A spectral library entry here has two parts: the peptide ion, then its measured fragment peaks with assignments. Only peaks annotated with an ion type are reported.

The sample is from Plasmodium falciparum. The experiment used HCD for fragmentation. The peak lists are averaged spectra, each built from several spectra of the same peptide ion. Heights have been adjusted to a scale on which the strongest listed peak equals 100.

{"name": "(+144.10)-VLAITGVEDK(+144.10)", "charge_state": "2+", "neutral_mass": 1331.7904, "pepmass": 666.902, "data": [[145.109, 36.9, "cleaved tag"], [244.177, 5.7, "b1"], [291.215, 100.0, "y1"], [357.262, 22.4, "b2"], [406.242, 13.0, "y2"], [428.299, 49.5, "b3"], [513.388, 5.5, "a4"], [517.275, 7.8, "y3-18"], [535.286, 23.5, "y3"], [541.384, 17.9, "b4"], [624.418, 12.5, "b5-18"], [634.351, 7.2, "y4"], [642.434, 6.5, "b5"], [691.373, 40.1, "y5"], [792.421, 54.5, "y6"], [905.503, 20.1, "y7"], [976.539, 16.1, "y8"], [1089.631, 7.3, "y9"]]}
Confidence: 0.99

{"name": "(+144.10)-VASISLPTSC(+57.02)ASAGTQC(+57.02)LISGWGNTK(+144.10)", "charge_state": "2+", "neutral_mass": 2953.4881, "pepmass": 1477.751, "data": [[129.066, 1.2, "int(AG)"], [145.108, 15.1, "cleaved tag"], [159.092, 3.1, "imm W"], [181.097, 2.2, "int(PT-18)"], [199.108, 2.3, "int(PT)"], [216.182, 6.5, "a1"], [244.177, 12.3, "b1"], [291.214, 24.2, "y1"], [315.215, 12.0, "b2"], [374.252, 8.7, "a3"], [384.236, 49.2, "b3-18"], [392.262, 14.8, "y2"], [402.246, 37.2, "b3"], [487.335, 12.5, "a4"], [489.278, 2.5, "y3-17"], [497.320, 45.1, "b4-18"], [506.305, 9.8, "y3"], [515.330, 14.3, "b4"], [545.316, 2.0, "y4-18"], [563.327, 31.6, "y4"], [574.367, 3.5, "a5"], [584.352, 100.0, "b5-18"], [602.363, 43.0, "b5"], [604.240, 2.8, "int(PTSC(+57.02)AS)"], [687.450, 3.7, "a6"], [697.436, 33.4, "b6-18"], [715.447, 7.1, "b6"], [749.406, 9.0, "y5"], [806.427, 18.2, "y6"], [875.451, 3.5, "y7-18"], [876.436, 3.9, "y7-17"], [893.458, 29.5, "y7"], [1006.544, 6.7, "y8"]]}
Confidence: 0.99

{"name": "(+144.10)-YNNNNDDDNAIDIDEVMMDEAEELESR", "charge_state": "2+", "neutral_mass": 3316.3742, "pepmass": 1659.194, "data": [[136.072, 18.2, "imm Y"], [145.105, 58.7, "cleaved tag"], [158.088, 20.8, "y1-17"], [175.114, 78.7, "y1"], [229.087, 21.7, "int(NN)"], [229.112, 10.0, "int(ID)"], [230.071, 10.7, "int(ND)"], [245.070, 12.5, "int(DE)"], [245.118, 18.1, "y2-17"], [259.086, 8.8, "int(EE)"], [262.144, 100.0, "y2"], [280.171, 15.6, "a1"], [301.107, 9.0, "int(DNA)"], [308.165, 53.2, "b1"], [330.121, 10.8, "int(EAE)"], [344.137, 10.4, "int(DID)"], [391.185, 15.1, "y3"], [422.206, 33.3, "b2"], [504.267, 41.0, "y4"], [508.252, 16.1, "a3"], [536.247, 45.4, "b3"], [633.310, 38.3, "y5"], [650.287, 48.1, "b4"], [747.302, 11.9, "b5-17"], [762.347, 13.7, "y6"], [764.333, 31.0, "b5"], [765.325, 12.3, "b5 M+1"], [833.385, 49.0, "y7"], [862.331, 19.9, "b6-17"], [879.357, 39.4, "b6"], [880.350, 13.4, "b6 M+1"], [944.414, 17.2, "y8-18"], [962.426, 85.5, "y8"], [977.354, 18.0, "b7-17"], [994.380, 17.9, "b7"], [1077.453, 28.2, "y9"], [1092.382, 24.0, "b8-17"], [1109.406, 21.2, "b8"], [1206.426, 25.0, "b9-17"], [1208.489, 22.7, "y10"], [1223.453, 18.2, "b9"], [1339.532, 23.0, "y11"], [1567.636, 19.8, "y13"]]}
Confidence: 0.99